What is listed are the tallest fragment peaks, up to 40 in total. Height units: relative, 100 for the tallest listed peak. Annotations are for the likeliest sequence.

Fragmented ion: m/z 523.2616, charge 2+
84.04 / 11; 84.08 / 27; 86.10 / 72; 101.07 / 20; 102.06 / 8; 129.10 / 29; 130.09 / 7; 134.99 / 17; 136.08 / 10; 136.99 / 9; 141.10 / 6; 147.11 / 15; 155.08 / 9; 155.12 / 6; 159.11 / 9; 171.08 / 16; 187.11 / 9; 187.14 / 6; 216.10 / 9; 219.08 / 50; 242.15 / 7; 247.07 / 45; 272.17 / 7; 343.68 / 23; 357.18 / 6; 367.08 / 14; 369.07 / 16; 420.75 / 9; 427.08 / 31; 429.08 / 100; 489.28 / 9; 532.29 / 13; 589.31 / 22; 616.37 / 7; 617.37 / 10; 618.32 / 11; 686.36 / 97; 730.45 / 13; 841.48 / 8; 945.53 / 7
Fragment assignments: 272.17 -> y(2), 532.29 -> y(4), 589.31 -> y(5), 686.36 -> y(6), 343.68 -> y(6)(2+), 247.07 -> b(2), 219.08 -> a(2), 155.08 -> internal PG, 86.10 -> imm. L/I, 136.08 -> imm. Y
Assignment: DMLPGPYPR [confident, 99%]
Precursor error: +2.3 ppm
Intensity explained: 43%
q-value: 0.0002

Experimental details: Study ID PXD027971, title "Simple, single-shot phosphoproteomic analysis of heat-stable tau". The study covers Macaca mulatta and Rattus norvegicus. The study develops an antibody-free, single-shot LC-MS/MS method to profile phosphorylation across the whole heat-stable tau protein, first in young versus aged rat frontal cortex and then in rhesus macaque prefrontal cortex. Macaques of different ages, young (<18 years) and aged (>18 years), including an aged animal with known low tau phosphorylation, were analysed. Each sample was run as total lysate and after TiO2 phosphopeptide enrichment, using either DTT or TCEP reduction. Protease for the digest: trypsin. Spectra from Q Exactive.